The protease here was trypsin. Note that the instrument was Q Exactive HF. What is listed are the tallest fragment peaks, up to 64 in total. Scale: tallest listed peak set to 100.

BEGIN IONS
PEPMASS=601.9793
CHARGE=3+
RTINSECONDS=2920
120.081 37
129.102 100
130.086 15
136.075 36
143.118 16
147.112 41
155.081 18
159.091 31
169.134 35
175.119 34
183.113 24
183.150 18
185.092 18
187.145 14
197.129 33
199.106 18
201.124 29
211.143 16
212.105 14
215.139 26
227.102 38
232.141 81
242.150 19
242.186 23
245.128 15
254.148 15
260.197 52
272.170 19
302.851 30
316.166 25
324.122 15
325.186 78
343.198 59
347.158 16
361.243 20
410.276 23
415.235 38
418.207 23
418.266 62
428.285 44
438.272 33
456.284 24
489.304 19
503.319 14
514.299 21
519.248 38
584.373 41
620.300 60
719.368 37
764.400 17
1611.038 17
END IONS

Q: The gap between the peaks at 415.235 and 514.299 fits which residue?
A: Spacing 99.064 -> valine (V), residue mass 99.068.

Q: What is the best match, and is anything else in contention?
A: VPFAVVGANTEVTTADGR
ID confidence: 99%

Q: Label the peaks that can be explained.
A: 175.119 [y1], 232.141 [y2], 418.207 [y4], 519.248 [y5], 620.300 [y6], 719.368 [y7], 197.129 [b2], 415.235 [b4], 514.299 [b5], 169.134 [a2], 316.166 [int. PFA], 120.081 [imm F]